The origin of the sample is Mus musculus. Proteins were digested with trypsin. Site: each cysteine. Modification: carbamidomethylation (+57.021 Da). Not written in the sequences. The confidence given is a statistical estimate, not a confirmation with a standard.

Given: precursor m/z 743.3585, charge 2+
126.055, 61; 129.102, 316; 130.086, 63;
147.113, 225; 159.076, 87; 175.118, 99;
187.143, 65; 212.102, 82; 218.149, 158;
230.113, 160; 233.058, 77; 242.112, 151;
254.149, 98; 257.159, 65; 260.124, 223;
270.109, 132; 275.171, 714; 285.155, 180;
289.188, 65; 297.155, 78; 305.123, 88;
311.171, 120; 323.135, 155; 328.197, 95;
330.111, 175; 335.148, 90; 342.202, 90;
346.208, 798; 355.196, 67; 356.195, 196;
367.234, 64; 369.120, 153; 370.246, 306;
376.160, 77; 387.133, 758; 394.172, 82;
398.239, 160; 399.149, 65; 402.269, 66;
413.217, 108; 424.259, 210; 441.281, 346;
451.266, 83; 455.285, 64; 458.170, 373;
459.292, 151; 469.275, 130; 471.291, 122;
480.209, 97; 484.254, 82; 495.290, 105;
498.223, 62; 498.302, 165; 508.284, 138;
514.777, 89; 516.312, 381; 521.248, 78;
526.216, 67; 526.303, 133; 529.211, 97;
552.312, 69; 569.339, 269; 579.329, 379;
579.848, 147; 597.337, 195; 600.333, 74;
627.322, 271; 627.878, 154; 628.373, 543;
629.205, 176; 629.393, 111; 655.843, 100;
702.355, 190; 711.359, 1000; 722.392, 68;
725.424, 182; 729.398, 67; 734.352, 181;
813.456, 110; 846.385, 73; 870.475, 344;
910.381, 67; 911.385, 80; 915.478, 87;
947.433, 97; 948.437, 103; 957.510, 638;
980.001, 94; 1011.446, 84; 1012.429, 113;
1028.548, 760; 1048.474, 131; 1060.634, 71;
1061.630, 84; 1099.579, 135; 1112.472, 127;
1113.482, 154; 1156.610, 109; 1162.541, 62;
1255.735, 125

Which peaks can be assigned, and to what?
147.11 y1 +K | 471.29 y4 +PNL | 813.46 y7 +GER | 870.48 y8 +G | 957.51 y9 +S | 1028.55 y10 +A | 514.78 y10 2+ | 1099.58 y11 +A | 1156.61 y12 +G | 655.84 y14 2+ +GP | 233.06 b2 +[+27.9949]-M[+15.9949]G | 330.11 b3 +P | 387.13 b4 +G | 458.17 b5 +A | 529.21 b6 +A | 1112.47 b12 | 129.10 y1-H2O | 130.09 y1-NH3 | 323.14 b4-CH4SO | 369.12 b4-H2O | 394.17 b5-CH4SO | 1048.47 b12-CH4SO | 711.36 precursor-CH4SO 2+ | 734.35 precursor-H2O 2+ | 212.10 int(GPG) | 230.11 int(AAS) | 297.16 int(PGAA) | 1113.48 b12 13C

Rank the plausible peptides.
[+27.9949]-M[+15.9949]GPGAASGGERPNLK
Confidence: fairly confident, 90%

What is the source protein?
Ras-related protein Rab-1B (Rab1b, Q9D1G1), residues 173 to 187.